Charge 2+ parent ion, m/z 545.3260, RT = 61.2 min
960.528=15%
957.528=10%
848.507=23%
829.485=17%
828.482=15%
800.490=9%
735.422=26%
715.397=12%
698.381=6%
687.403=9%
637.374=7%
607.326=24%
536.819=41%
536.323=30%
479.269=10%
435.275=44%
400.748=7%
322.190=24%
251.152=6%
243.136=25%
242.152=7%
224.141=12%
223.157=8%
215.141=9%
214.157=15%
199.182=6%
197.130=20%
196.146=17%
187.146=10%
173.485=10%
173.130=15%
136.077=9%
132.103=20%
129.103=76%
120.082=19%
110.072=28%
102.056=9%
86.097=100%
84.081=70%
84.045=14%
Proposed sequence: QLLKGDFRL
Chance of being right: 99%
PTMs: none
Molecular formula: C50H84N14O13
Mass error: +3.0 ppm
Cleavages seen: 5 of 8
Taxon: Homo sapiens
Observed mass: 1088.637 Da
Fragment matches: 84.045 = imm(Q-17), 84.081 = imm(K-17), 86.097 = imm(L/I), 120.082 = imm(F), 132.103 = y1, 214.157 = a2, 224.141 = b2-18, 242.152 = b2, 435.275 = y3, 536.323 = precursor-18^2+, 536.819 = precursor-17^2+, 607.326 = y5, 637.374 = b6-18, 735.422 = y6, 848.507 = y7
Probably mixed in: KMDRALLEL/2 at m/z 544.81, with 715.397 = b6, 828.482 = b7, 829.485 = y7, 957.528 = b8, 960.528 = y8

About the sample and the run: The material is from Homo sapiens. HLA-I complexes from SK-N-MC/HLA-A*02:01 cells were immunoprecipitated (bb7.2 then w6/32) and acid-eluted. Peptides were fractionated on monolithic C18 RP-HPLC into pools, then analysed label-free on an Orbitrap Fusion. The sample: run type: fraction series; strain: SK-N-MC expressing HLA-A*02:01; material: cells; health: Ewing sarcoma; treatment: interferon gamma; dose: 100 IU/mL; time: 24 h; extract: HLA class I peptides (bb7.2 immunoprecipitation); fraction: 4. There was no protease digestion in this experiment. The spectra come from Orbitrap Fusion, and fragmentation was by HCD.